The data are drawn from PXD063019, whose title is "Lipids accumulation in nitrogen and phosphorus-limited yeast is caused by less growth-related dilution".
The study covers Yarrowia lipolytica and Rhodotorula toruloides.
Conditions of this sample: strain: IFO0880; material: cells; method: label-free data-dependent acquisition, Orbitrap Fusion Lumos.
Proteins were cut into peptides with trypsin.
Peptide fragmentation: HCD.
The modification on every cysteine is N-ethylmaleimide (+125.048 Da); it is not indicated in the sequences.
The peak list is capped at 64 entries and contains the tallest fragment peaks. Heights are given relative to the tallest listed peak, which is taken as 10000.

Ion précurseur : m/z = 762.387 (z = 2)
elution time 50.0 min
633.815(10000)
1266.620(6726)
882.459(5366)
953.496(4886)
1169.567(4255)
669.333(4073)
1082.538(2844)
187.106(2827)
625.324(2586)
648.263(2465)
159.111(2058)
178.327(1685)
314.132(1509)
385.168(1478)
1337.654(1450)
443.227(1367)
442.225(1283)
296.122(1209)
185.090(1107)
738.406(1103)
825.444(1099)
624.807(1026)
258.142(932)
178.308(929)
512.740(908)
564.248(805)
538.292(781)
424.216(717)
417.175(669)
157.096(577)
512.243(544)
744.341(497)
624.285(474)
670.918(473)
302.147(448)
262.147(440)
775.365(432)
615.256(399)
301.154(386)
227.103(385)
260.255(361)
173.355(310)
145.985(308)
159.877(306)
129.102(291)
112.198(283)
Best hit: SVAPSEAGSISYLSR, probability 99%
Calculated monoisotopic mass: 1522.7627 Da
Explained intensity: 80%
Backbone bonds with an ion: 11 of 14
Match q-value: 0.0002
Stretches of unproven order: S1-V2, Y12-L13, S14-R15
Peak annotations: 157.096 (int(PS-CO)); 159.111 (a2); 185.090 (int(PS)); 187.106 (b2); 258.142 (b3); 262.147 (y2); 296.122 (int(PSE-H2O)); 314.132 (int(PSE)); 385.168 (int(APSE)); 424.216 (b5-H2O); 442.225 (b5); 538.292 (y4); 624.807 (y12-H2O++); 625.324 (y5); 633.815 (y12++); 669.333 (y13++); 738.406 (y6); 825.444 (y7); 882.459 (y8); 953.496 (y9); 1082.538 (y10); 1169.567 (y11); 1266.620 (y12); 1337.654 (y13)